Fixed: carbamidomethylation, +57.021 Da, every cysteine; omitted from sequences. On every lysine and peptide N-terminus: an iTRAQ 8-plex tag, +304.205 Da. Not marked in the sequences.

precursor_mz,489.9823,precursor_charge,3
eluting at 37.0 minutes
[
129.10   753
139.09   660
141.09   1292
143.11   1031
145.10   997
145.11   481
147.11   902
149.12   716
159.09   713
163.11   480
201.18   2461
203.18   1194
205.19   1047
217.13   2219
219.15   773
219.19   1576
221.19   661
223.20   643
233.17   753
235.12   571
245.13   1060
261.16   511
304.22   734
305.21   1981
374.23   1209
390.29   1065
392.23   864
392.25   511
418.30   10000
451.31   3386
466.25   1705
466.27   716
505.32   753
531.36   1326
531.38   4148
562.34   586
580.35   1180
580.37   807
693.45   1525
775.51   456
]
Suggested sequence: LIPFLEK (confidence 0.98)
Formula: C57[13C]14H118N14[15N]2O16
Theoretical neutral mass: 1466.9322 Da
Error: -4.9 ppm
Intensity explained: 43%
Taxon: Felis catus
Peak assignments: 418.30 [b1]; 531.38 [b2]; 451.31 [y1]; 305.21 [tag ion]; 693.45 [y3]; 580.35 [y2]; 562.34 [y2-H2O]; 775.51 [b4]

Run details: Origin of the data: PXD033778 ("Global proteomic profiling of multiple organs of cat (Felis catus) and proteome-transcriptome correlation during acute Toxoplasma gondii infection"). The biological material was derived from Felis catus. Sample details: time: 7 days post-infection. The proteins had been digested by trypsin. Instrument | TripleTOF 5600.